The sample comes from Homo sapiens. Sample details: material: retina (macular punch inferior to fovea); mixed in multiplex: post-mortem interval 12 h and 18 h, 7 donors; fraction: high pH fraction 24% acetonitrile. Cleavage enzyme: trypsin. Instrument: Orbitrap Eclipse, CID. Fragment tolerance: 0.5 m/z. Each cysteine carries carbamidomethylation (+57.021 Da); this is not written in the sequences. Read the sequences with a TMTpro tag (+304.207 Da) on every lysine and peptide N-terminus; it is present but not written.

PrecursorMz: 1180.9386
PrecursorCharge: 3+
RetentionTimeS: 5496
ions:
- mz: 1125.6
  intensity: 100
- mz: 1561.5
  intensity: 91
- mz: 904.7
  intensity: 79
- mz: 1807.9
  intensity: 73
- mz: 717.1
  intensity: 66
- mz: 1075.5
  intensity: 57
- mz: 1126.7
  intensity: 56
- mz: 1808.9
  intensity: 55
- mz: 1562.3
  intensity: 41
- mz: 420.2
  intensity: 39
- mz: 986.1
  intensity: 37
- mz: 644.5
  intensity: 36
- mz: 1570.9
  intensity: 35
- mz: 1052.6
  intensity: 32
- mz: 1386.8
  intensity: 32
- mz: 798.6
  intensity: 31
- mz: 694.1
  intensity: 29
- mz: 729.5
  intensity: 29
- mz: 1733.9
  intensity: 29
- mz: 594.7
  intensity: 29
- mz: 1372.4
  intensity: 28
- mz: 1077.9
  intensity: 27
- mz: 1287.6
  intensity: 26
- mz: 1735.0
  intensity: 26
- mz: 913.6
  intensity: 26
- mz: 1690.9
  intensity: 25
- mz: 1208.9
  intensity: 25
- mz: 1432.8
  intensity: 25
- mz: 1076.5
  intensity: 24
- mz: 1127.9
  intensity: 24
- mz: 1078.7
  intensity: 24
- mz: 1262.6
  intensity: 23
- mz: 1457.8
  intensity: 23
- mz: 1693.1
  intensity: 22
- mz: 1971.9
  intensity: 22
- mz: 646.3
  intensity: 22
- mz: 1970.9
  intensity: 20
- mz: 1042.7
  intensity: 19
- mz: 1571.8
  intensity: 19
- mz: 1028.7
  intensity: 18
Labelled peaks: 798.6 = y4, 913.6 = y5 +D, 1028.7 = y6 +D, 1125.6 = y7 +P, 1262.6 = y8 +H, 1432.8 = y10 +GI, 717.1 = y10 2+, 1807.9 = y13 +PYD, 904.7 = y13 2+, 1970.9 = y14 +Y, 986.1 = y14 2+, 1042.7 = y15 2+ +L, 1077.9 = y16 2+ +A, 1561.5 = y25 2+, 420.2 = b1 +D, 646.3 = b3 +PE, 1075.5 = b7, 1287.6 = b9 +IV, 644.5 = b9 2+, 1386.8 = b10 +V, 694.1 = b10 2+, 1457.8 = b11 +A, 729.5 = b11 2+, 1570.9 = b12 +L, 1733.9 = b13 +Y, 1208.9 = b19 2+, 1372.4 = b22 2+ +PDD, 1076.5 = b7 M+1, 1126.7 = y7 M+1, 1571.8 = b12 M+1, 1735.0 = b13 M+1, 1808.9 = y13 M+1, 1971.9 = y14 M+1
Candidate: DPEEQGDIVVALYPYDGIHPDDLSFK - 0.99
PTMs: only the fixed ones
Theoretical neutral mass: 3539.7957 Da
Precursor error: -0.5 ppm
Intensity explained: 86%
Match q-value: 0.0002
Source protein: Tyrosine-protein kinase Lyn (LYN, P07948)
Taxon: Homo sapiens
Precursor neutral mass: 3539.794 Da